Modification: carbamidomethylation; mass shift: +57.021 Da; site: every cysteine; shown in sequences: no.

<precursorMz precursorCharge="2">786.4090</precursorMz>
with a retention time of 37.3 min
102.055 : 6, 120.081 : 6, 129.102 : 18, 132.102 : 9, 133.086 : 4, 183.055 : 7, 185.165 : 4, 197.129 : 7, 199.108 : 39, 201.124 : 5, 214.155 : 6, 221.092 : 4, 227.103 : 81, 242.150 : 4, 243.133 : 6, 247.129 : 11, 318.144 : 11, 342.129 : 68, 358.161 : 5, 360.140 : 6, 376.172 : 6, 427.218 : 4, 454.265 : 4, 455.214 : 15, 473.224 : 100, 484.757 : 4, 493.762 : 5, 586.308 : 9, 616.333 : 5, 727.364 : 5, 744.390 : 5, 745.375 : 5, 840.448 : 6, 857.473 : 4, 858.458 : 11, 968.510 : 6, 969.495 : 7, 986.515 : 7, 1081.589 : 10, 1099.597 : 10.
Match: QLKTSGEIELPEDL (high, 99%)
PTMs: none | Elemental formula: C68H114N16O26 | Bonds covered: 8 of 13 | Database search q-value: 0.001 | Measured neutral mass: 1570.803 Da
Assignments: 132.102: y(1), 247.129: y(2), 376.172: y(3), 473.224: y(4), 586.308: y(5), 242.150: b(2), 744.390: b(7), 857.473: b(8), 986.515: b(9), 493.762: b(9)++, 1099.597: b(10), 358.161: y(3)-H2O, 455.214: y(4)-H2O, 454.265: b(4)-NH3, 727.364: b(7)-NH3, 840.448: b(8)-NH3, 968.510: b(9)-H2O, 969.495: b(9)-NH3, 484.757: b(9)-H2O++, 1081.589: b(10)-H2O, 214.155: a(2), 199.108: internal PE-CO, 227.103: internal PE, 243.133: internal EI, 342.129: internal PED, 102.055: imm(E)

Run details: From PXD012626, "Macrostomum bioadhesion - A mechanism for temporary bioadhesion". Source species: Macrostomum lignano. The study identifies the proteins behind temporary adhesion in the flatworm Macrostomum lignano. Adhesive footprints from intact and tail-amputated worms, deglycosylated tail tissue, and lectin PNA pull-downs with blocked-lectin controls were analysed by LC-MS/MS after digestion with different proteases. Sample conditions: strain: DV1; material: adhesive footprints. Digestion: chymotrypsin. Which instrument and fragmentation? Q Exactive and HCD.